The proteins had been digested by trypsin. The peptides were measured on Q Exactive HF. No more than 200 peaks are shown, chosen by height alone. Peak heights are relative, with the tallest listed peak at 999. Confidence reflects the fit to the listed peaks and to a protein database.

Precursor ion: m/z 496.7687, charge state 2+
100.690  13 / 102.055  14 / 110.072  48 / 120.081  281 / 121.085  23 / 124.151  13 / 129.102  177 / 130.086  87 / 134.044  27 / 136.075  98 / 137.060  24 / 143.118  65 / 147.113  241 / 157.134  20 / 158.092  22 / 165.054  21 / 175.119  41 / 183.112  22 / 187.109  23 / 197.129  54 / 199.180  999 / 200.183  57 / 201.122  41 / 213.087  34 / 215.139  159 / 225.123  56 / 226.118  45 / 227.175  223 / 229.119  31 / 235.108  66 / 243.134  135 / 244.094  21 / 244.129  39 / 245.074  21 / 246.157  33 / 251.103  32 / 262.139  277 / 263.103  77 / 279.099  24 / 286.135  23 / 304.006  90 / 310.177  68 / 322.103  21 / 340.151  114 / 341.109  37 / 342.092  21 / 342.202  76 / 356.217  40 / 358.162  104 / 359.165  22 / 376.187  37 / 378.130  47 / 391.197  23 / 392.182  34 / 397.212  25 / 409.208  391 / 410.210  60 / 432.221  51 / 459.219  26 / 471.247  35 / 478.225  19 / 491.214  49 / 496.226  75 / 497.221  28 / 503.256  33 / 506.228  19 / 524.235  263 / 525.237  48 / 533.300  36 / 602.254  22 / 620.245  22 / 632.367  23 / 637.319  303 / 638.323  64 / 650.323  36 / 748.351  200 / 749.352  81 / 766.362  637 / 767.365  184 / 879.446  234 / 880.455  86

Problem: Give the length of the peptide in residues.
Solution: Peptide length = 8 residues.

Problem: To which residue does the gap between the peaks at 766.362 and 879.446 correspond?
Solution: A difference of 113.084 is observed; it matches leucine or isoleucine (L/I), residue mass 113.084.

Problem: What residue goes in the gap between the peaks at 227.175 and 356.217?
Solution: The match is glutamate (E): gap 129.042, residue mass 129.043.

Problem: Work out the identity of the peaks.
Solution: [(147.11, "y1 +K"), (262.14, "y2 +D"), (409.21, "y3 +F"), (524.24, "y4 +D"), (637.32, "y5 +L"), (766.36, "y6 +E"), (879.45, "y7 +L"), (227.18, "b2 +LL"), (356.22, "b3 +E"), (129.10, "y1-18"), (130.09, "y1-17"), (244.13, "y2-18"), (391.20, "y3-18"), (392.18, "y3-17"), (506.23, "y4-18"), (748.35, "y6-18"), (199.18, "a2"), (201.12, "internal LD-28"), (215.14, "internal LE-28"), (225.12, "internal LE-18"), (229.12, "internal LD"), (235.11, "internal DF-28"), (243.13, "internal LE"), (263.10, "internal DF"), (340.15, "internal ELD-18"), (358.16, "internal ELD"), (376.19, "internal LDF"), (378.13, "internal DFD"), (471.25, "internal LELD"), (491.21, "internal LDFD"), (102.06, "imm(E)"), (120.08, "imm(F)"), (121.09, "imm(F) iso1"), (200.18, "a2 iso1"), (359.17, "internal ELD iso1"), (410.21, "y3 iso1"), (525.24, "y4 iso1"), (638.32, "y5 iso1"), (749.35, "y6-18 iso1"), (767.37, "y6 iso1"), (880.46, "y7 iso1")]

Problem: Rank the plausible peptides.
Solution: LLELDFDK (high)

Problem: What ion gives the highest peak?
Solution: m/z 199.180 represents a2, namely the first 2 residues (LL), charge 1+, minus CO.